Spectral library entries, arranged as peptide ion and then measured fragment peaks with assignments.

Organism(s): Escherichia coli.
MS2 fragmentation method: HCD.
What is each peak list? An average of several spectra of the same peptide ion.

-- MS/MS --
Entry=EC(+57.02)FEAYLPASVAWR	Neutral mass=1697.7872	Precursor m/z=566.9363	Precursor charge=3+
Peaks
- 110.072(0.07)
- 120.081(0.37) (Imm-F)
- 129.066(0.09)
- 129.103(0.11)
- 130.066(0.22)
- 136.076(0.55) (Imm-Y)
- 141.102(0.25) (internal PA-CO)
- 147.113(0.07)
- 159.092(0.10) (Imm-W)
- 169.098(0.21) (internal PA)
- 175.119(0.25) (y1+)
- 185.129(0.07)
- 187.144(0.07)
- 200.103(0.06)
- 215.139(0.06)
- 238.119(0.08) (internal PAS-H2O)
- 249.160(0.14)
- 256.129(0.09) (internal PAS)
- 272.070(0.11) (b2-H2O+)
- 277.119(0.17) (internal FE)
- 290.081(0.10) (b2+)
- 308.107(0.06) (internal C(+57.02)F)
- 344.173(0.06) (y2-NH3+)
- 346.140(0.06)
- 348.156(0.20) (internal FEA)
- 361.198(0.06) (y2+)
- 384.713(0.06) (y7-H2O++)
- 393.717(0.26) (y7++)
- 419.139(0.12) (b3-H2O+)
- 432.236(0.16) (y3+)
- 437.149(0.12) (b3+)
- 508.186(0.08) (internal C(+57.02)FEA)
- 531.302(0.10) (y4+)
- 548.181(0.10) (b4-H2O+)
- 618.336(0.54) (y5+)
- 619.219(0.07) (b5-H2O+)
- 637.228(0.10) (b5+)
- 689.373(0.43) (y6+)
- 786.426(1.00) (y7+)
- 800.292(0.08) (b6+)
Probability correct: 99%